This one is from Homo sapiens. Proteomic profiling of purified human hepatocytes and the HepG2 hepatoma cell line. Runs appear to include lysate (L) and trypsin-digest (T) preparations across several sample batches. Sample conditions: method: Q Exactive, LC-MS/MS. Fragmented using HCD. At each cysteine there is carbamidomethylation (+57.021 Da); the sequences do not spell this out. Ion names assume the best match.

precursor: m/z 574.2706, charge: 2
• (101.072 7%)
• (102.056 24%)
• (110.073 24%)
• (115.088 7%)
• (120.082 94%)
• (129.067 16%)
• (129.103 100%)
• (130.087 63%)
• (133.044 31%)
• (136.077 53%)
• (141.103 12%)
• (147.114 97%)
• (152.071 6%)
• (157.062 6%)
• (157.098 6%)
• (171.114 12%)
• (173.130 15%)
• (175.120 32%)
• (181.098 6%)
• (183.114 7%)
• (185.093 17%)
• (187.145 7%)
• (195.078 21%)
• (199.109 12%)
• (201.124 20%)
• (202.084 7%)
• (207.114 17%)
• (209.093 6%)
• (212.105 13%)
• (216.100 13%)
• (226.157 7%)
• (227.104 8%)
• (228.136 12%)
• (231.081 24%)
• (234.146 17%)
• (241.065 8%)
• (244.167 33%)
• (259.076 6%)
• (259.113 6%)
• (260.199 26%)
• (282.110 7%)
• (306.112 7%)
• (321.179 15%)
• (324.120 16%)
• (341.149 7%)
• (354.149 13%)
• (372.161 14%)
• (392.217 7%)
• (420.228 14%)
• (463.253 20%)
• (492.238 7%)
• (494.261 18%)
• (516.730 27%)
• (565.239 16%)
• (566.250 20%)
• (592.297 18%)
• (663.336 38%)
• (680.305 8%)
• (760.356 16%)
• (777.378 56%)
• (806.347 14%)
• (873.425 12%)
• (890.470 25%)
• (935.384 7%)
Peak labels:
147.114: y1
234.146: y2
321.179: y3
392.217: y4
463.253: y5
592.297: y6
663.336: y7
777.378: y8
890.470: y9
494.261: y10++
129.103: y1-H2O
130.087: y1-NH3
760.356: y8-NH3
133.044: a1
102.056: Imm-E
Potential peptides: {"CPLNAEAASSK": "90%"}
Modified residues: only the fixed ones | Theoretical neutral mass: 1146.5339 Da | From protein: AP-1 complex subunit beta-1 (AP1B1, Q10567) | Residues: 866-876 | Taxon: Homo sapiens | Residues whose order the peaks leave open: none